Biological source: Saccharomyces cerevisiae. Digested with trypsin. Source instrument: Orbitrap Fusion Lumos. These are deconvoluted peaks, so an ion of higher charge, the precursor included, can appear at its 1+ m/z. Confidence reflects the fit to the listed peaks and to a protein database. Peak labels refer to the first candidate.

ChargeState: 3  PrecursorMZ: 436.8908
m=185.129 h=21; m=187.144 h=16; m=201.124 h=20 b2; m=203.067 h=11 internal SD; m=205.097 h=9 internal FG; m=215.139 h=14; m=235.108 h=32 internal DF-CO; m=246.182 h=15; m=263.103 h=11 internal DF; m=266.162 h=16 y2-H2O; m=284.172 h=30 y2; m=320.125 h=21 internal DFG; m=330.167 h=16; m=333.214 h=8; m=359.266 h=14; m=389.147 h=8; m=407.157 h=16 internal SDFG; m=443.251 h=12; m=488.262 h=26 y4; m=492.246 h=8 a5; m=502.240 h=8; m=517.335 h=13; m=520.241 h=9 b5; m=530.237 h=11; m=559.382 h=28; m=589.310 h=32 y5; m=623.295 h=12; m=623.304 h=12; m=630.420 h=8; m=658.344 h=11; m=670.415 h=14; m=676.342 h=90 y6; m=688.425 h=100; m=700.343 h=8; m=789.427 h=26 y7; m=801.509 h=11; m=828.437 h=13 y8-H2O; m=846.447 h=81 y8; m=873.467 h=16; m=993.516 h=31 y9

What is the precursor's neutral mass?
1307.651 Da, i.e. (m/z − 1.00728) × 3.

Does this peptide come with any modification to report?
Nope.

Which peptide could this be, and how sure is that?
1) LSDFGLSTGFHK, secure, 99%

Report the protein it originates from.
Serine/threonine-protein kinase CBK1 (CBK1, P53894), residues 491 to 502.

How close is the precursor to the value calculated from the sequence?
The theoretical value, m/z 436.8909, yields a relative error of -0.3 ppm.

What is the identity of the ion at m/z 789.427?
m/z 789.427 represents y7, namely the last 7 residues (LSTGFHK), charge 1+.

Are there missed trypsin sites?
No site was missed.